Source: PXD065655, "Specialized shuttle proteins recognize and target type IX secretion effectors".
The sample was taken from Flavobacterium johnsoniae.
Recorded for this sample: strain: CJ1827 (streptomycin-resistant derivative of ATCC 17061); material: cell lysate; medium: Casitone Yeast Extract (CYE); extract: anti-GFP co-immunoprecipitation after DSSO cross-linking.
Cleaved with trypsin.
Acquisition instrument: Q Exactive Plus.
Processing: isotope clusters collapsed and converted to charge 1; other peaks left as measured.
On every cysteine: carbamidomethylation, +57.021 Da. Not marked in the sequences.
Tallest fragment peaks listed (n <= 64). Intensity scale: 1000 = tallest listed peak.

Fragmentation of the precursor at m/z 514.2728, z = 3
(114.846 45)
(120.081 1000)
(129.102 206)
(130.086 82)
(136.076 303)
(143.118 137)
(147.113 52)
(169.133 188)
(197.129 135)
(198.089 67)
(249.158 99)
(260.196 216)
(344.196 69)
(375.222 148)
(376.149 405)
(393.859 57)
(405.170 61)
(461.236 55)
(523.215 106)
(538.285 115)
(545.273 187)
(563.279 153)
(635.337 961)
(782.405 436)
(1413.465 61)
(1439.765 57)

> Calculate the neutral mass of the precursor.
(m/z − 1.00728) × 3 = 1539.797 Da.

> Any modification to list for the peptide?
Negative.

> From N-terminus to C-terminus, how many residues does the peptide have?
Length: 14 residues.

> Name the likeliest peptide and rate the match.
1) LYGSAAPVFPYDLK - very high, 99%

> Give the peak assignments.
{"147.113": "y1 +K", "260.196": "y2 +L", "375.222": "y3 +D", "538.285": "y4 +Y", "635.337": "y5 +P", "782.405": "y6 +F", "563.279": "b6", "129.102": "y1-H2O", "130.086": "y1-NH3", "545.273": "b6-H2O", "249.158": "a2", "169.133": "PV-CO internal", "197.129": "PV internal", "344.196": "PVF internal", "376.149": "PYD internal", "523.215": "FPYD internal", "120.081": "immonium F", "136.076": "immonium Y"}